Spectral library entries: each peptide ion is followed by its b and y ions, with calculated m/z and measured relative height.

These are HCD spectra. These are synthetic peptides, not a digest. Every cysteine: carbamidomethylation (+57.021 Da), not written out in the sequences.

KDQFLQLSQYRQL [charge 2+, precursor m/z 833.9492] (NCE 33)
794.416 100 (y6)
1035.558 94 (y8)
907.500 76 (y7)
1148.642 59 (y9)
244.129 46 (b2)
372.188 33 (b3)
579.325 27 (y4)
416.262 25 (y3)
707.383 23 (y5)
632.340 22 (b5)
519.256 20 (b4)
1295.711 20 (y10)
760.399 14 (b6)
704.373 12 (b11++)
873.483 9 (b7)
768.402 7 (b12++)
260.160 5 (y2)
648.359 4 (y10++)
960.515 3 (b8)
1088.573 3 (b9)
1423.769 1 (y11)

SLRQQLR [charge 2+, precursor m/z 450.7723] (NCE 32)
175.119 100 (y1)
544.320 39 (y4)
613.342 30 (b5)
726.426 23 (b6)
201.123 17 (b2)
416.262 13 (y3)
357.224 9 (b3)
288.203 8 (y2)
350.714 6 (y5++)
307.174 5 (b5++)
407.256 4 (y6++)
485.283 4 (b4)

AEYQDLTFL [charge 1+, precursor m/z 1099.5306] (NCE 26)
720.320 100 (b6)
821.368 97 (b7)
607.236 80 (b5)
968.436 46 (b8)
492.209 27 (b4)
364.150 21 (b3)
279.170 16 (y2)
201.087 13 (b2)

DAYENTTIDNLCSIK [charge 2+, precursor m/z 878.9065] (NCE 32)
849.413 100 (y7)
1063.545 84 (y9)
962.498 73 (y8)
1278.636 61 (y11)
507.260 53 (y4)
1164.593 50 (y10)
350.135 48 (b3)
734.387 47 (y6)
347.229 30 (y3)
1407.678 27 (y12)
620.344 23 (y5)
187.071 22 (b2)
147.113 21 (y1)
479.177 18 (b4)
260.197 9 (y2)
694.268 6 (b6)
593.220 5 (b5)
1250.554 2 (b11)

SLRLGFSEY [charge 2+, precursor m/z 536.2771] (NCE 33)
890.473 100 (b8)
182.081 80 (y1)
761.430 44 (b7)
674.398 38 (b6)
357.224 15 (b3)
871.431 12 (y7)
527.330 10 (b5)
201.123 9 (b2)
470.309 4 (b4)
311.124 3 (y2)
381.219 3 (b7++)
398.156 2 (y3)
445.740 1 (b8++)

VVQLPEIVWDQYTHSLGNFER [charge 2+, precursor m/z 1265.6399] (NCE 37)
327.203 100 (b3)
199.144 40 (b2)
1351.639 32 (y11)
822.410 21 (y7)
1652.745 21 (y13)
622.294 18 (y5)
959.469 17 (y8)
1466.666 16 (y12)
175.119 15 (y1)
1751.814 13 (y14)
1060.517 11 (y9)
1223.580 11 (y10)
440.287 9 (b4)
451.230 8 (y3)
735.378 7 (y6)
779.466 4 (b7)

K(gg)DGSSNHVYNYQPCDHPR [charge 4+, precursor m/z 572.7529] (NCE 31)
781.341 100 (y6)
608.771 41 (b10++)
391.174 39 (y6++)
690.302 21 (b11++)
409.231 17 (y3)
420.683 16 (b7++)
675.288 15 (y10++)
272.172 12 (y2)
551.749 11 (b9++)
684.288 10 (y5)
524.258 9 (y4)
470.218 8 (b8++)
754.332 6 (b12++)
175.119 5 (y1)
358.172 5 (b2)
536.735 5 (y8++)
593.757 5 (y9++)
703.301 5 (b6)
724.822 5 (y11++)
529.237 4 (y12+++)
682.622 4 (y17+++)
205.119 3 (y3++)
644.280 3 (y16+++)
840.359 3 (b7)
1072.463 3 (y8)
460.537 2 (b11+++)
793.352 2 (y12++)
909.400 2 (y7)

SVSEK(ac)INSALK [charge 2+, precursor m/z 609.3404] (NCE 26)
1031.573 100 (y9)
516.290 81 (y9++)
645.393 40 (y6)
187.108 38 (b2)
815.499 38 (y7)
532.309 31 (y5)
944.541 17 (y8)
408.253 15 (y7++)
147.113 9 (y1)
274.140 8 (b3)
418.266 7 (y4)
260.197 5 (y2)
472.774 5 (y8++)
565.824 4 (y10++)
573.288 4 (b5)
331.234 3 (y3)
403.182 2 (b4)
686.372 2 (b6)

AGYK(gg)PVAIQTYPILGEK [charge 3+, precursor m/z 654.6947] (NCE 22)
656.398 100 (y6)
801.425 99 (b7)
920.509 95 (y8)
1048.567 56 (y9)
819.461 49 (y7)
914.509 49 (b8)
572.311 34 (b10++)
457.758 31 (b8++)
534.267 31 (b4)
714.909 28 (y13++)
521.788 21 (b9++)
401.216 19 (b7++)
730.388 19 (b6)
524.787 18 (y9++)
835.977 14 (y14++)
581.329 13 (y10++)
1042.568 11 (b9)
328.703 10 (y6++)
333.177 8 (y3)
410.234 8 (y7++)
1143.616 8 (b10)
446.261 6 (y4)
917.509 6 (y15++)
292.129 5 (b3)
460.758 4 (y8++)
129.066 3 (b2)
147.113 3 (y1)
702.370 3 (b12++)
1161.651 3 (y10)
1232.688 3 (y11)
1306.679 3 (b11)
365.698 2 (b6++)
946.020 2 (y16++)